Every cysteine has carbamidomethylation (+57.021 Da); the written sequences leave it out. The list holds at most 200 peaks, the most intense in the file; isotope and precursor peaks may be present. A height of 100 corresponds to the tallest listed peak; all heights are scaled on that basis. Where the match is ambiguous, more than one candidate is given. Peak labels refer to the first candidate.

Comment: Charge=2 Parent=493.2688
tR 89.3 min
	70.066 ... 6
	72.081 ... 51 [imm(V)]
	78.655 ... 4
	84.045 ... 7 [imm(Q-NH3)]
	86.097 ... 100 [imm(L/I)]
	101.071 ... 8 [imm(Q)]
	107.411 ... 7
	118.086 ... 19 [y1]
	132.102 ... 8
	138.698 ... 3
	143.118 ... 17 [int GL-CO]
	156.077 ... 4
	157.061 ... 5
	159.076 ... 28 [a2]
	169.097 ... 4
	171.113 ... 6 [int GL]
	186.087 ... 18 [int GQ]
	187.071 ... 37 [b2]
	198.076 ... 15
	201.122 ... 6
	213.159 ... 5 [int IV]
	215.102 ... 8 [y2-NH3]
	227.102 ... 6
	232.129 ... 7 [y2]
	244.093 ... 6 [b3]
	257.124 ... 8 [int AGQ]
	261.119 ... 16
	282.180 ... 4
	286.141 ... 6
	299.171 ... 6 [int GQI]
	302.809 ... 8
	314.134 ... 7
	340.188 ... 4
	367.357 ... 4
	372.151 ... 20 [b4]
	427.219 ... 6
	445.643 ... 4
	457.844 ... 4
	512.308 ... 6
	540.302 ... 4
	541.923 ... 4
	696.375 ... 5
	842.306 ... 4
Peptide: DAGQIVGLNV
Match confidence: very high
Close rivals: none
Monoisotopic mass: 984.5240 Da
Precursor mass error: -1.0 ppm
Share of listed intensity explained: 70%
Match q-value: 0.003
Protein's organism: Saccharomyces cerevisiae
Observed mass: 984.523 Da
Specificity: one end was not made by the enzyme
Residues whose order the peaks leave open: D1-A2, I5-L8

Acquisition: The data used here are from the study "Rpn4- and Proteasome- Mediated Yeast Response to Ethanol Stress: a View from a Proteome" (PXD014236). Species sampled: Saccharomyces cerevisiae. Recorded for this sample: medium: YPD. The digest was prepared with trypsin. Recorded on Q Exactive HF.